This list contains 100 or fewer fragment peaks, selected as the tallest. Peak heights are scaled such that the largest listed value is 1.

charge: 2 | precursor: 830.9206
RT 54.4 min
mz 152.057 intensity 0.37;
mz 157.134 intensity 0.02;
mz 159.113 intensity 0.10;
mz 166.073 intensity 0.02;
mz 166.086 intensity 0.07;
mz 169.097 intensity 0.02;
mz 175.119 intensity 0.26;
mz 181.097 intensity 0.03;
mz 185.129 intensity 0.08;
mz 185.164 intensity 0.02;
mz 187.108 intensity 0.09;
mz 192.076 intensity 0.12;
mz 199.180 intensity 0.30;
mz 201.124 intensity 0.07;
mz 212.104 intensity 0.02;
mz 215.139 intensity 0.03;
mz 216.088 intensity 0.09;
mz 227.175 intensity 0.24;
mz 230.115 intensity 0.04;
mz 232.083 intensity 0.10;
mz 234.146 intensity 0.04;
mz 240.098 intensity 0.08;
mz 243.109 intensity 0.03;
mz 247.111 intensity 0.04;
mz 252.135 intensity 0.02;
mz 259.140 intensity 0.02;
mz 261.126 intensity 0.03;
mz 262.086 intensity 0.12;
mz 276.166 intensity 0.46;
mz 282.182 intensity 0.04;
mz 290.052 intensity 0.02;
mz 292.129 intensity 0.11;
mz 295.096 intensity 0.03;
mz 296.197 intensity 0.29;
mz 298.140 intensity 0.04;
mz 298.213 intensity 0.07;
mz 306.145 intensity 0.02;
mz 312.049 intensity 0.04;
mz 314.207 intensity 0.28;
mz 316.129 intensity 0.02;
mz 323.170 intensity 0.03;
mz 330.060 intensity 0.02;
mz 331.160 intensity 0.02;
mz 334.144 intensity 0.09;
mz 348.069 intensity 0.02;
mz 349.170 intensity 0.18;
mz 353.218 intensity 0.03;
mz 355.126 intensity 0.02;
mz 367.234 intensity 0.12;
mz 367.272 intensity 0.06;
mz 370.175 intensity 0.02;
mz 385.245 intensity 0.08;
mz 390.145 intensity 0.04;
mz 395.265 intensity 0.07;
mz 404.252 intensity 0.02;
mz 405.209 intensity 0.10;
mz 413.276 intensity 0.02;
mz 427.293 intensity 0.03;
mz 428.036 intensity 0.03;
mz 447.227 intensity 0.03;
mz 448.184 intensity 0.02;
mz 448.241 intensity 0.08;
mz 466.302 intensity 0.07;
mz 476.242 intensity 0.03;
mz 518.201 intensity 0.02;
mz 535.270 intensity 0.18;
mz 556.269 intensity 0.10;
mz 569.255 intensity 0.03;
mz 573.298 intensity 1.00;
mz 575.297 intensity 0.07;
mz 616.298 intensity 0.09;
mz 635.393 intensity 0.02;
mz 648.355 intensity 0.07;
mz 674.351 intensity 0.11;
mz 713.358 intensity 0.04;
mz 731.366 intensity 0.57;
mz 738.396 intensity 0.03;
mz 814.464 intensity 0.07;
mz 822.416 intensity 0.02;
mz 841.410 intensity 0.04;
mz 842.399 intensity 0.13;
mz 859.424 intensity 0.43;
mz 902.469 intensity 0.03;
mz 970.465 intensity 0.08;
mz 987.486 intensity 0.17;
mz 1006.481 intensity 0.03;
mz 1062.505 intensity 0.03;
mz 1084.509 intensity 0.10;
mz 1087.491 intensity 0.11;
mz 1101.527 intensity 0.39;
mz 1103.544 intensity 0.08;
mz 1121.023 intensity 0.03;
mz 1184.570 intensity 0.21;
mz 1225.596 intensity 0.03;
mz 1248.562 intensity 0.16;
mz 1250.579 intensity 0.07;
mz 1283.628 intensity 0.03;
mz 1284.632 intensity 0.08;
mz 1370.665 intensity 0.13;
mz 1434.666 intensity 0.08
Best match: LLSVM[Oxidation]NQQGTPAETR (confidence 99%)
Mods: oxidation on M5; Formula: C68H117N21O25S; Calculated monoisotopic mass: 1659.8250 Da; Mass error: +1.0 ppm; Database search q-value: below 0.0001; Protein: C4-dicarboxylate transport transcriptional regulatory protein DctD (dctD-1, Q5LS76); Position in protein: 253-267; Precursor neutral mass: 1659.827 Da
Assignments:
  159.113 SV-28 internal
  169.097 PA internal
  175.119 y1
  187.108 SV internal
  199.180 a2
  201.124 LS internal
  227.175 b2
  243.109 NQ internal
  247.111 VM[Oxidation] internal
  259.140 y2-17
  262.086 M[Oxidation]N internal
  276.166 y2
  296.197 b3-18
  298.140 PAE internal
  314.207 b3
  316.129 SVM[Oxidation]-18 internal
  334.144 SVM[Oxidation] internal
  390.145 M[Oxidation]NQ internal
  395.265 b4-18
  405.209 y3
  413.276 b4
  447.227 LSVM[Oxidation] internal
  448.184 SVM[Oxidation]N internal
  476.242 y4
  518.201 M[Oxidation]NQQ internal
  556.269 y5-17
  573.298 y5
  674.351 b6
  713.358 y7-18
  731.366 y7
  841.410 y8-18
  842.399 y8-17
  859.424 y8
  970.465 b9-17
  987.486 b9
  1084.509 y10-17
  1101.527 y10
  1184.570 y11-64
  1248.562 y11
  1283.628 y12-64
  1370.665 y13-64
  1434.666 y13

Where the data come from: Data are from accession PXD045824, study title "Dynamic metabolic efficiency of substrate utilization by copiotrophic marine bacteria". The study covers Alteromonas macleodii and Ruegeria pomeroyi DSS-3. Recorded for this sample: strain: DSS-3; material: cells; medium: glucose + acetate. For digestion, trypsin was used. The experiment used Orbitrap Fusion as its mass spectrometer.